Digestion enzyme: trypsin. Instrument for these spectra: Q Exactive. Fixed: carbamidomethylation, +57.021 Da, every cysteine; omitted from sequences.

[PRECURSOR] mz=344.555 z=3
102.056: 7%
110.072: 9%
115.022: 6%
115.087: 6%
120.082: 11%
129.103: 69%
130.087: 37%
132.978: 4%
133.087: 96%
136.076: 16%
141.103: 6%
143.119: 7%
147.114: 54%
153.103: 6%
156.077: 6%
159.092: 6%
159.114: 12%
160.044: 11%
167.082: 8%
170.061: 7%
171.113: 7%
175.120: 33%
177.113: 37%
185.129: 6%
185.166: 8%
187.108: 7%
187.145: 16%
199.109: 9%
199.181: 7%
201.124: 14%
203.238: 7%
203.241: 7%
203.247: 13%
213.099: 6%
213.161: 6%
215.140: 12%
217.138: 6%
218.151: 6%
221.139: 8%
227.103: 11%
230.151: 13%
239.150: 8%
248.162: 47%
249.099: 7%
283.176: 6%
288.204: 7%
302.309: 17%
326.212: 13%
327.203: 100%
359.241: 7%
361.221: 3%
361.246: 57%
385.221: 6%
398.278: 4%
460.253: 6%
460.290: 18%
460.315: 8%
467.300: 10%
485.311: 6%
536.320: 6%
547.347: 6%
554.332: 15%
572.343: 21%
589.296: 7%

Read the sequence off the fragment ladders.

Charge 3+ and m/z 344.555 put the neutral mass of the precursor at 1030.643 Da.

y series, read from the C-terminus, beginning at water plus a proton (19.018):
y1 147.114: +128.096 = K
y2 248.162: +101.048 = T
y3 361.246: +113.084 = L/I
y4 460.315: +99.069 = V
y5 547.347: +87.032 = S
Going from the last y ion to the whole peptide (MH+): 484.30 = a gap, not read here

b series read N-terminus first; origin at a proton (1.007):
b? 398.278: +397.271 = a gap, not read here
b? 485.311: +87.033 = S
b? 572.343: +87.032 = S

These singly charged ions give only part of the sequence: [gap 397.271]SSVLTK. Any L could be I.

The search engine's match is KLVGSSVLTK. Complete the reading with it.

397.271: KLVG, 397.269 by calculation
The whole peptide comes to 1030.639 Da, against 1030.643 measured.

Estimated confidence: 99%
Ion assignments:
- 147.114: y1
- 248.162: y2
- 361.246: y3
- 460.315: y4
- 547.347: y5
- 398.278: b4
- 485.311: b5
- 572.343: b6
- 129.103: y1-H2O
- 130.087: y1-NH3
- 230.151: y2-H2O
- 467.300: b5-H2O
- 554.332: b6-H2O
- 327.203: b7-H2O^2+